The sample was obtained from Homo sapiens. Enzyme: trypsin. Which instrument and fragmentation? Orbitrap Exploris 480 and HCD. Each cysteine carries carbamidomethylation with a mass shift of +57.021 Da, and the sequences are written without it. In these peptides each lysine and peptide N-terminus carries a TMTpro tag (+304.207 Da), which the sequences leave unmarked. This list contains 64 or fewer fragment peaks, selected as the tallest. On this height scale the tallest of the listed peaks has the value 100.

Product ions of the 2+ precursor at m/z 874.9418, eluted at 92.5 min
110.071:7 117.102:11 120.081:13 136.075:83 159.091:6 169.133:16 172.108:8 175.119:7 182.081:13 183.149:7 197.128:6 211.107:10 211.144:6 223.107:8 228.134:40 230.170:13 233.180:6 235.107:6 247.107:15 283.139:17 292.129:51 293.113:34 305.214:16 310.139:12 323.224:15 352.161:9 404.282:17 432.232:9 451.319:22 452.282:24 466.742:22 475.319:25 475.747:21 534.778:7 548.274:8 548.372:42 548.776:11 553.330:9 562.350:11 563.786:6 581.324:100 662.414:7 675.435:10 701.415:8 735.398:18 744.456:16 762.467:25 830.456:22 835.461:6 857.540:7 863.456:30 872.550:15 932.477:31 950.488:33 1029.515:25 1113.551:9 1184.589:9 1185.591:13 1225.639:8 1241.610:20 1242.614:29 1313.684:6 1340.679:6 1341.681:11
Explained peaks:
ion	m/z
y1 +Y	182.08
y2 +Q	310.14
b1 +F	452.28
b2 +E	581.32
b4 +PG	735.40
b5 +Q	863.46
b6 +S	950.49
b7 +Y	1113.55
b8 +A	1184.59
b9 +G	1241.61
b10 +V	1340.68
y2-H2O	292.13
y2-NH3	293.11
y5-NH3	548.27
b6-H2O	932.48
a2	553.33
a5	835.46
internal AGV	228.13
internal PGQ	283.14
immonium F	120.08
immonium Y	136.08
intact tag	305.21
b9 M+1	1242.61
First choice: FEPGQSYAGVVQY - 99%
Modified residues: only the fixed ones | Chemical formula: C75[13C]7H118N16[15N]2O24 | Error: -2.9 ppm | Matched intensity: 54% | Bond coverage: 11 of 12 | Species: Homo sapiens | Observed mass: 1747.869 Da | Specificity: one end was not made by the enzyme | Residues the ladder does not order: P3-G4